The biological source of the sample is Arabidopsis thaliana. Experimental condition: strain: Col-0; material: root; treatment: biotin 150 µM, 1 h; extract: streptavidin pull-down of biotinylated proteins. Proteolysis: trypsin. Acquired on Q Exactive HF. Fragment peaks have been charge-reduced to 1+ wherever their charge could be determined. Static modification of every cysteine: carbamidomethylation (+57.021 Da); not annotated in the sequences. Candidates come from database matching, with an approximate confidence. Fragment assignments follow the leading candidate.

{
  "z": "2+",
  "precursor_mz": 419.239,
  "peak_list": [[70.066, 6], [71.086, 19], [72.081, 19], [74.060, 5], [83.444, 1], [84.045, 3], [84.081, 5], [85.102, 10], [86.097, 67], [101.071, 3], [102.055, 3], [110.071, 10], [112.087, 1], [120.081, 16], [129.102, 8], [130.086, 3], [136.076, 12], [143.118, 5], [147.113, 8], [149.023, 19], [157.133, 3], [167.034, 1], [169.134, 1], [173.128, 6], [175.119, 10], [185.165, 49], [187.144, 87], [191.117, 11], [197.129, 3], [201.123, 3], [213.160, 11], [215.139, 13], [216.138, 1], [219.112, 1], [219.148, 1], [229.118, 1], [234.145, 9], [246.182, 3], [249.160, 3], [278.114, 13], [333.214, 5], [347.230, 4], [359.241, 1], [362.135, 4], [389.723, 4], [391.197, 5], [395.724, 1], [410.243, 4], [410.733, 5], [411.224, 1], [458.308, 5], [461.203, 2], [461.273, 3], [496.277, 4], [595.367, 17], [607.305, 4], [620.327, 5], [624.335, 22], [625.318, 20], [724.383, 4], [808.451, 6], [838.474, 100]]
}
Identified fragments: 147.113 (y1+), 246.182 (y2+), 333.214 (y3+), 496.277 (y4+), 625.318 (y5+), 724.383 (y6+), 213.160 (b2+), 129.102 (y1-H2O+), 130.086 (y1-NH3+), 607.305 (y5-H2O+), 185.165 (a2+), 72.081 (imm(V)), 84.045 (imm(E-H2O)), 84.081 (imm(K-NH3)), 86.097 (imm(L/I)), 102.055 (imm(E)), 136.076 (imm(Y))
Peptide: LVEYSVK
Confidence in the match: 99%
Also possible: nothing close
Modifications: none
Calculated mass: 836.4644 Da
Explained intensity: 33%
Residues whose order the peaks leave open: none